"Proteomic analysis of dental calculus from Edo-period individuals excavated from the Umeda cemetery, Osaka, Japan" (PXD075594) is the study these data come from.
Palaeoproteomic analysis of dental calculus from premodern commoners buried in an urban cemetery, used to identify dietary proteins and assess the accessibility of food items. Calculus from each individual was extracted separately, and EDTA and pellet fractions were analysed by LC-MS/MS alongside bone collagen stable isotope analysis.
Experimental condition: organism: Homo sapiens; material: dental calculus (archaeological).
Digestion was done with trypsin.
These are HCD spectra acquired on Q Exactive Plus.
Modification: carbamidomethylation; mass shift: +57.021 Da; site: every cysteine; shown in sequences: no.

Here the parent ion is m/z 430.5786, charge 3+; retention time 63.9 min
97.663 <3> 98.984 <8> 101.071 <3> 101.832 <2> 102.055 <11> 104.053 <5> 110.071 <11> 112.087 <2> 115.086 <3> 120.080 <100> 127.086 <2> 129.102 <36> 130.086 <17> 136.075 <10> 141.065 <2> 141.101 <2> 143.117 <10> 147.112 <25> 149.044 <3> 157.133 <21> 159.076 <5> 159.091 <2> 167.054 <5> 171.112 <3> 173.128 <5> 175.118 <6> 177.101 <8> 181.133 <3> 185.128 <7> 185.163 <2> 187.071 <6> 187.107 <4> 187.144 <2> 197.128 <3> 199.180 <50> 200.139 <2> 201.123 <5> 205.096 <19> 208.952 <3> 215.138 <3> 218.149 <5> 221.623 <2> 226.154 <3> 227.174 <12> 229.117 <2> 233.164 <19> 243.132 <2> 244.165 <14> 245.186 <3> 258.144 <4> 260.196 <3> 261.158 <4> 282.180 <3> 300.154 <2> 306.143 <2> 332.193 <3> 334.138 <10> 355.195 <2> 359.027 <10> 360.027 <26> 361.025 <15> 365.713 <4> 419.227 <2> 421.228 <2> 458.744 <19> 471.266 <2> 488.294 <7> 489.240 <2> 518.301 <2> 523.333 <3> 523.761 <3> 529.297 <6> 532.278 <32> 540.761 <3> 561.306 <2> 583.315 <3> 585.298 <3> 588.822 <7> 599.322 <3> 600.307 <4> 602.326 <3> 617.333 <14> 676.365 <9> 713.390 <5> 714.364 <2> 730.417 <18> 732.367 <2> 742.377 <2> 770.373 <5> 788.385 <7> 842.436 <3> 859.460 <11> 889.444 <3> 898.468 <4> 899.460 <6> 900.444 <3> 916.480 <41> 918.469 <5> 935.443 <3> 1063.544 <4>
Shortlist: {"ILFGEIERGQK": "50%", "ILFGELERGQK": "50%"}
Mass alone cannot separate the I and L versions.
Precursor neutral mass: 1288.714 Da
Fragment assignments, assuming the first:
- 147.11: y1
- 332.19: y3
- 488.29: y4
- 617.33: y5
- 730.42: y6
- 365.71: y6++
- 859.46: y7
- 916.48: y8
- 458.74: y8++
- 1063.54: y9
- 532.28: y9++
- 588.82: y10++
- 227.17: b2
- 129.10: y1-H2O
- 130.09: y1-NH3
- 258.14: y2-NH3
- 471.27: y4-NH3
- 599.32: y5-H2O
- 600.31: y5-NH3
- 713.39: y6-NH3
- 842.44: y7-NH3
- 421.23: y7-H2O++
- 898.47: y8-H2O
- 899.46: y8-NH3
- 523.76: y9-NH3++
- 199.18: a2
- 159.08: int GE-CO
- 177.10: int FG-CO
- 187.07: int GE
- 205.10: int FG
- 215.14: int EI-CO
- 233.16: int LF-CO
- 243.13: int EI
- 261.16: int LF
- 300.15: int GEI
- 334.14: int FGE
- 101.07: imm(Q)
- 102.06: imm(E)
- 112.09: imm(R-NH3)
- 120.08: imm(F)